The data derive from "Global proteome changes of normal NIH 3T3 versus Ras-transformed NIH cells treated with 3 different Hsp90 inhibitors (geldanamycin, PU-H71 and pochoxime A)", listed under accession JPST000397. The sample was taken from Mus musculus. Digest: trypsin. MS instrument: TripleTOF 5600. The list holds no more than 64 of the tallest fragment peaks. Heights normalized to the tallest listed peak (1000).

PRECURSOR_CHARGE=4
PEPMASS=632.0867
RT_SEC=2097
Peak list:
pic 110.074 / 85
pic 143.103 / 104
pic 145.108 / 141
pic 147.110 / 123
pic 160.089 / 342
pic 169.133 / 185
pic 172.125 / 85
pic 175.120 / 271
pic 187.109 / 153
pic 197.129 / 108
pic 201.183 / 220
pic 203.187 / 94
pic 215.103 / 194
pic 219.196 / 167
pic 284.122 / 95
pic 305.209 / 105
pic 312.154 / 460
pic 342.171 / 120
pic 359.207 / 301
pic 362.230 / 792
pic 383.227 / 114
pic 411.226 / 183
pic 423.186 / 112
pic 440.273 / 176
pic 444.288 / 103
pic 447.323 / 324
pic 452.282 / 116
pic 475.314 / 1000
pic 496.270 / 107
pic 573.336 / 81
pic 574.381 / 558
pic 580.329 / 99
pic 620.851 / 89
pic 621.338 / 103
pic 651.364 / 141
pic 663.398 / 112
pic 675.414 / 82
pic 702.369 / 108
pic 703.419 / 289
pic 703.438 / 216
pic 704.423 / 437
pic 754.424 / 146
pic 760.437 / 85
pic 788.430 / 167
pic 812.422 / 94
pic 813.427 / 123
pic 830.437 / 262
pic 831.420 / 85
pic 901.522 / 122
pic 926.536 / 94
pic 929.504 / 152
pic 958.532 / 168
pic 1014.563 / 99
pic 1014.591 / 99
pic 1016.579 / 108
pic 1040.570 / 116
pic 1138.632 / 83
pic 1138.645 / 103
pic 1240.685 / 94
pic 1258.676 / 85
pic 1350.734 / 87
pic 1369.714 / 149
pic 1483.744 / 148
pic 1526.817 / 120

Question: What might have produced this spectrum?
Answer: {"(itraq8)-FAGAHLGPEGQNLVQEEVVAR": "99%"}

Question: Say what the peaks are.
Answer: 110.07: imm(H); 175.12: y1; 284.12: int GPE; 444.29: y4; 452.28: b1; 573.34: y5; 580.33: b3; 621.34: b10++; 651.36: b4; 702.37: y6; 760.44: a5; 788.43: b5; 812.42: y7-H2O; 830.44: y7; 901.52: b6; 929.50: y8; 958.53: b7; 1138.63: y10-H2O; 1369.71: b11; 1483.74: b12

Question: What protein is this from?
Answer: tRNA-dihydrouridine(47) synthase [NAD(P)(+)]-like (Dus3l, Q91XI1), residues 168 to 188.

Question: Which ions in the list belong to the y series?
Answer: y1, y4, y5, y6, y7 and y8.

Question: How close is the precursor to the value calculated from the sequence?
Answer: By calculation the m/z is 632.0908, which means an error of -6.5 ppm.